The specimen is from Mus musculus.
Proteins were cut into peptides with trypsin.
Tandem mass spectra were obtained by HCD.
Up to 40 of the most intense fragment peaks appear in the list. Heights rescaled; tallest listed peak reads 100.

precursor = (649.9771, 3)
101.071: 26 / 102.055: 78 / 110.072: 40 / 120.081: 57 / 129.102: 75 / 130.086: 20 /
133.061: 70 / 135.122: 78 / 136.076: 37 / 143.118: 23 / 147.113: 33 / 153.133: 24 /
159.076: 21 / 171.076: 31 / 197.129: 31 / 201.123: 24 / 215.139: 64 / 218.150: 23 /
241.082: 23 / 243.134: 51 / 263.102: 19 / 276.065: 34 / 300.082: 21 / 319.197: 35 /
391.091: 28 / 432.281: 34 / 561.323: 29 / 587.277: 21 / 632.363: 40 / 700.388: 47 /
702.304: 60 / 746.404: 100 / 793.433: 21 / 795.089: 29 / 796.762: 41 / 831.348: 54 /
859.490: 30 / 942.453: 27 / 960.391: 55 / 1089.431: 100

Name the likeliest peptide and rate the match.
* TERAEDEEEINAELTAK | 0.99

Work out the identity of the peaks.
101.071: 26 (?) / 102.055: 78 (E immonium) / 110.072: 40 (?) / 120.081: 57 (?) / 129.102: 75 (y1-H2O+) / 130.086: 20 (y1-NH3+) /
133.061: 70 (?) / 135.122: 78 (?) / 136.076: 37 (?) / 143.118: 23 (?) / 147.113: 33 (y1+) / 153.133: 24 (?) /
159.076: 21 (?) / 171.076: 31 (?) / 197.129: 31 (?) / 201.123: 24 (y2-NH3+) / 215.139: 64 (?) / 218.150: 23 (y2+) /
241.082: 23 (?) / 243.134: 51 (?) / 263.102: 19 (?) / 276.065: 34 (?) / 300.082: 21 (?) / 319.197: 35 (y3+) /
391.091: 28 (?) / 432.281: 34 (y4+) / 561.323: 29 (y5+) / 587.277: 21 (b5+) / 632.363: 40 (y6+) / 700.388: 47 (?) /
702.304: 60 (b6+) / 746.404: 100 (y7+) / 793.433: 21 (?) / 795.089: 29 (?) / 796.762: 41 (?) / 831.348: 54 (b7+) /
859.490: 30 (y8+) / 942.453: 27 (?) / 960.391: 55 (b8+) / 1089.431: 100 (b9+)

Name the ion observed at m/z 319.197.
m/z 319.197 represents y3+, namely the last 3 residues (TAK), charge 1+.

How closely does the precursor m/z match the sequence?
Taking 649.9762 as the calculated m/z, the error equals +1.3 ppm.

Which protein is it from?
Myosin-2 (Myh2, G3UW82), residues 930 to 946 (not unique: other genes encoding it, 4).

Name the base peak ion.
It is y7+ at m/z 746.404: the last 7 residues (NAELTAK), charge 1+.